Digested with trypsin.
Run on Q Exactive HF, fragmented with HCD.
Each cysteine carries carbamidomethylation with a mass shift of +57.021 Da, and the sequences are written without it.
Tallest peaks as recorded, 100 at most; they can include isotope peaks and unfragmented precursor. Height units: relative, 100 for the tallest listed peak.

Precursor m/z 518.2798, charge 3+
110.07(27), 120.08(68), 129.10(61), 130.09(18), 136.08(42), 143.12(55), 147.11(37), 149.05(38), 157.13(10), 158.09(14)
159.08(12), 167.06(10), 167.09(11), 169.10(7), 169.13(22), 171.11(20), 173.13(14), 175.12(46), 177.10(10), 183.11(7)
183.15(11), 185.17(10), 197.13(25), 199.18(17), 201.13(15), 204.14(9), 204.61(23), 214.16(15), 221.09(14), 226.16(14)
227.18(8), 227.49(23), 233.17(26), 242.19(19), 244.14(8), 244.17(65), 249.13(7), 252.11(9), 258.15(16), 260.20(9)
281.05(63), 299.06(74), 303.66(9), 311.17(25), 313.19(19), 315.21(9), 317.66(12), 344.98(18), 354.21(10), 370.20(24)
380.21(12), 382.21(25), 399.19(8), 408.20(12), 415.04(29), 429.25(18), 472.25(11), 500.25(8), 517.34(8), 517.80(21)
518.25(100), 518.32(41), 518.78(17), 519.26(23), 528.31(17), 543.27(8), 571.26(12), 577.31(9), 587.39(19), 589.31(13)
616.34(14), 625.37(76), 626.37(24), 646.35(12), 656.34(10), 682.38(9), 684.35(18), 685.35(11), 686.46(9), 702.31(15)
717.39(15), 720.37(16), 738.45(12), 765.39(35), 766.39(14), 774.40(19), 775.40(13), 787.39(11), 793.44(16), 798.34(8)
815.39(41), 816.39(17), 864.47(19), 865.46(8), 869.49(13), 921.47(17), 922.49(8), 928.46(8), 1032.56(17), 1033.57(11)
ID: LGVNHYMLPVNAPK
Posterior probability: 99%
Matched intensity: 37%; Bond coverage: 11 of 13; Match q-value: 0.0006; Neutral mass: 1551.818 Da; Order not shown by the fragments: V3-H5
Matched peaks:
mz,ion
625.37,y6
244.17,y2
129.10,y1-H2O
143.12,a2
136.08,imm. Y
815.39,b7
147.11,y1
110.07,imm. H
382.21,int. PVNA
311.17,int. PVN
626.37,y6 M+1
171.11,b2
313.19,y6^2
242.19,a3
684.35,b6
130.09,y1-NH3
429.25,y4
528.31,y5
1032.56,y9
816.39,b7 M+1
720.37,y13^2
226.16,y2-H2O
869.49,y8
646.35,b12-H2O^2
408.20,b7^2
738.45,y7
1033.57,y9 M+1
787.39,a7
315.21,y3
399.19,b7-H2O^2
928.46,b8